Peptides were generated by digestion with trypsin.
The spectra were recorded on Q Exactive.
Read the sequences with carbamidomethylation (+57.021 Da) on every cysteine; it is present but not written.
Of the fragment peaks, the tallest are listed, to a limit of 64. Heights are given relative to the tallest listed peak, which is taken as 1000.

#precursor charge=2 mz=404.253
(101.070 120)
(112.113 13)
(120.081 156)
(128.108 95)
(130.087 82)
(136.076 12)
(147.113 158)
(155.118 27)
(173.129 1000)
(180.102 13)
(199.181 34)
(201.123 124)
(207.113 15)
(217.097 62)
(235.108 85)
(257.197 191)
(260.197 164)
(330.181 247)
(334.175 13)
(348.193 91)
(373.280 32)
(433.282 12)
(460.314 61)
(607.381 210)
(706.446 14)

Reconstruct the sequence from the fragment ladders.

For precursor m/z 404.253 and charge 2+: neutral mass 806.491 Da.

y ions in order from the C-terminus, measured from water plus a proton (19.018):
y1 147.113: +128.095 = K
y2 260.197: +113.084 = L/I
y3 373.280: +113.083 = L/I
y4 460.314: +87.034 = S
y5 607.381: +147.067 = F
y6 706.446: +99.065 = V
Interval from the last y ion to the full peptide (MH+): 101.05 = T

The b ions, taken from the N-terminus, build up from a proton (1.007):
b2 201.123: +200.116 = perhaps L/I + S, or T + V (order unknown)
b3 348.193: +147.070 = F

It matches TVFSLIK, which is 806.490 Da by calculation. The ladders do not distinguish L from I.

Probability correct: 99%
Explained peaks: immonium F (120.081); y1-NH3 (130.087); y1 (147.113); a2 (173.129); b2 (201.123); internal-FS-CO (207.113); internal-FS-H2O (217.097); internal-FS (235.108); y2 (260.197); b3-H2O (330.181); internal-VFS (334.175); b3 (348.193); y3 (373.280); y4 (460.314); y5 (607.381); y6 (706.446)